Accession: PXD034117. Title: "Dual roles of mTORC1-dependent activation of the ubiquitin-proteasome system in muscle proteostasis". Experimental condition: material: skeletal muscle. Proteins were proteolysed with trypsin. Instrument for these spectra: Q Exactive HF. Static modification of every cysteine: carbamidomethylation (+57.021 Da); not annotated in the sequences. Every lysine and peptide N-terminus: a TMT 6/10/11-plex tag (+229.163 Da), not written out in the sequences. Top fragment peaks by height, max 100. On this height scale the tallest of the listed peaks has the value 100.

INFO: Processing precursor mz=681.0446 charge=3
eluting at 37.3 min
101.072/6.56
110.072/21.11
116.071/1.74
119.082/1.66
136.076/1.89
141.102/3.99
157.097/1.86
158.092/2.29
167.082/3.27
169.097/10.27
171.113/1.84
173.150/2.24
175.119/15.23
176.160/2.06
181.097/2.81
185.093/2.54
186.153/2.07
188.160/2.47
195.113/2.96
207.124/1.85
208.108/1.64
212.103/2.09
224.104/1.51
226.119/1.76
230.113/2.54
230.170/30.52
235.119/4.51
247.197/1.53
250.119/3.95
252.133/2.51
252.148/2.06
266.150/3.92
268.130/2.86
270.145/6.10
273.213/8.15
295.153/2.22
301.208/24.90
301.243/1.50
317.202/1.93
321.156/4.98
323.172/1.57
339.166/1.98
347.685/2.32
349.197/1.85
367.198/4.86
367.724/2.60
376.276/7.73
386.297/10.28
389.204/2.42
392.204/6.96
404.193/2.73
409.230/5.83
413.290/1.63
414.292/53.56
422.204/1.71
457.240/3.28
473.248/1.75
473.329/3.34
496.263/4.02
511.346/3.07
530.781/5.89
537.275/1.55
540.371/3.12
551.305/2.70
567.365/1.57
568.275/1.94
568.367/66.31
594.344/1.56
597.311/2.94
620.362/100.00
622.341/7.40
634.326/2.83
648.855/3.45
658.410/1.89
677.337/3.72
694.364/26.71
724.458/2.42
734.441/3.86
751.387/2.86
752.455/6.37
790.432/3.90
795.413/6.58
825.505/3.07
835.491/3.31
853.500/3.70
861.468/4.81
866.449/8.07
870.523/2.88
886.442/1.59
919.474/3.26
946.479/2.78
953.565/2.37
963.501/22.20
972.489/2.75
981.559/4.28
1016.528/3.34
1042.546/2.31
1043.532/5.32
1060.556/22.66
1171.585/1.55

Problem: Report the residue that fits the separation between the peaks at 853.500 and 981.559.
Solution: Gap: 128.059 | Match: glutamine (Q) | Residue mass: 128.059

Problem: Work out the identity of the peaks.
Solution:
y1+	175.119
y3+	409.230
y4+	496.263
y5+	597.311
y6+	694.364
y6++	347.685
y7+	795.413
y8+	866.449
y9+	963.501
y10+	1060.556
y10++	530.781
b1+	301.208
b2+	414.292
b3+	511.346
b4+	568.367
b6+	752.455
b7+	853.500
b8+	981.559
y1-NH3+	158.092
y2-NH3+	295.153
y3-NH3+	392.204
y6-NH3+	677.337
y7-H2O++	389.204
y9-NH3+	946.479
y9-H2O++	473.248
y10-H2O+	1042.546
y10-NH3+	1043.532
y11-NH3+	1171.585
b6-H2O+	734.441
b7-H2O+	835.491
a1+	273.213
a2+	386.297
a4+	540.371
a6+	724.458
a7+	825.505
a8+	953.565
int PA-CO	141.102
int PS-CO	157.097
int PS-H2O	167.082
int PA	169.097
int PS	185.093
int PP	195.113
int PH-CO	207.124
int TQ-H2O	212.103
int QP	226.119
int TQ	230.113
int PH	235.119
int PGP	252.133
int PPA	266.150
int PAT	270.145
int QPP	323.172
int PGPS	339.166
int PPAT	367.198
int PGPSTQ	568.275
imm Q	101.072
imm H	110.072
cleaved tag	230.170

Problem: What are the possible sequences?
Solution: ALPGPSTQPPATPTSPHR
How sure: 0.99

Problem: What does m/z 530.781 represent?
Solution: The identity of the m/z 530.781 peak is y10++: the last 10 residues (PPATPTSPHR), charge 2+.

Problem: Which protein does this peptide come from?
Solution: Striated muscle-specific serine/threonine-protein kinase (Speg, Q62407), residues 323 to 340.